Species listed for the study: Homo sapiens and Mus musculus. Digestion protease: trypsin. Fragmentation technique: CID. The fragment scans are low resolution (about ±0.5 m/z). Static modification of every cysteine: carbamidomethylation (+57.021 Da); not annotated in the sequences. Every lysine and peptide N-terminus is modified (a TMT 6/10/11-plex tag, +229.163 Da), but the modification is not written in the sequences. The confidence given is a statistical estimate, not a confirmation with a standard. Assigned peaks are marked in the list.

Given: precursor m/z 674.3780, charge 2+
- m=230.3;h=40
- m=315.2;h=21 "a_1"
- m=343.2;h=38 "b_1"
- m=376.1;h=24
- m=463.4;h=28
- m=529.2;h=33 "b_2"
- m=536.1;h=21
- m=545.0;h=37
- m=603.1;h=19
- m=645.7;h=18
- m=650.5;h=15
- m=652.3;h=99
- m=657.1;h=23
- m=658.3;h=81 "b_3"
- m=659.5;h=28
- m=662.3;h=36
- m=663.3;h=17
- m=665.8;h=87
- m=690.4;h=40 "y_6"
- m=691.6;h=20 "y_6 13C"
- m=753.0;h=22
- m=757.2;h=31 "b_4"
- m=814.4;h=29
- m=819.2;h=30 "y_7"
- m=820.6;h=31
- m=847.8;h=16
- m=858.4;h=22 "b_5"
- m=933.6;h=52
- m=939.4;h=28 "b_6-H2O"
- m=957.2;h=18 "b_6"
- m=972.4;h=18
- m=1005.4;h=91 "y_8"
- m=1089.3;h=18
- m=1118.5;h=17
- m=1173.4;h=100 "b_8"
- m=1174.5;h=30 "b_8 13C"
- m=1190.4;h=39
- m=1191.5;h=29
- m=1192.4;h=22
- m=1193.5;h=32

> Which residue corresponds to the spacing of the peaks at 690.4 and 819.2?
The residue mass of glutamate (E) is 129.0, which matches the gap of 128.8.

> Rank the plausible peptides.
LWEVTVTDR (very strong)

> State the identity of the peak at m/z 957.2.
That's b_6 at m/z 957.2, in other words the first 6 residues (LWEVTV), charge 1+.

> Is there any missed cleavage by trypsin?
It has none.

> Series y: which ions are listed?
y6, y7 and y8.

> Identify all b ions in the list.
b1, b2, b3, b4, b5, b6 and b8.